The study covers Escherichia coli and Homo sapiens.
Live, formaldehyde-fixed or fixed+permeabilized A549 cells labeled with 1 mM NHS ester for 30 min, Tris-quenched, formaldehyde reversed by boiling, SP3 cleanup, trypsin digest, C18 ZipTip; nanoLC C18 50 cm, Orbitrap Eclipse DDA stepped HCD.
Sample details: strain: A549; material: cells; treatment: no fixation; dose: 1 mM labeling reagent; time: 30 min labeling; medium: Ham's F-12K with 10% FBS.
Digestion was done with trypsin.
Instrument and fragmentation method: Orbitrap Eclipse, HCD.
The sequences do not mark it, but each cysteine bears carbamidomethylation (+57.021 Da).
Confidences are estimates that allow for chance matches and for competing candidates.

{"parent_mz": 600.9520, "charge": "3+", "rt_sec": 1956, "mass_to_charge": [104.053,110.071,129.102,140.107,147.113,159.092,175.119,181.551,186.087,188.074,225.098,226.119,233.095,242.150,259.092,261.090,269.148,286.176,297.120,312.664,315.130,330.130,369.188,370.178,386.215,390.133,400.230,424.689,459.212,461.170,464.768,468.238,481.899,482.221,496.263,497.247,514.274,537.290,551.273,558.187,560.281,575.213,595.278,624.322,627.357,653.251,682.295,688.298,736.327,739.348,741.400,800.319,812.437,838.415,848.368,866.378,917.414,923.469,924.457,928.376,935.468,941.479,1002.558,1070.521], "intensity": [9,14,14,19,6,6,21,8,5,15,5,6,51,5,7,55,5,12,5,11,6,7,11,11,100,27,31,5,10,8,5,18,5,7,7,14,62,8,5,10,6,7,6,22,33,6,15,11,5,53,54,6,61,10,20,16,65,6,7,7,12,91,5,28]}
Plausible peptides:
1. WATHGEPSPVN[+0.9840]SHPQR 99%
Modified residues: deamidation on N11; Molecular formula: C78H113N25O25; Theoretical neutral mass: 1799.8339 Da; Mass error: +0.1 ppm; Explained intensity: 25%; Cleavages seen: 8 of 15; From protein: Glutamine--fructose-6-phosphate aminotransferase [isomerizing] 1 (GFPT1, Q06210); Protein positions: 96-111; Order not shown by the fragments: W1-E6, P7-S8, P14-Q15
Interpreted peaks:
- 110.07: immonium H
- 159.09: immonium W
- 175.12: y1
- 269.15: y4^2+
- 312.66: y5^2+
- 370.18: y6^2+
- 400.23: y3
- 424.69: b8-H2O^2+
- 468.24: y8^2+
- 482.22: b9^2+
- 537.29: y4
- 551.27: y10-H2O^2+
- 560.28: y10^2+
- 595.28: precursor-NH3^3+
- 624.32: y5
- 682.30: b6
- 739.35: y6
- 838.42: y7
- 848.37: b8-H2O
- 866.38: b8
- 935.47: y8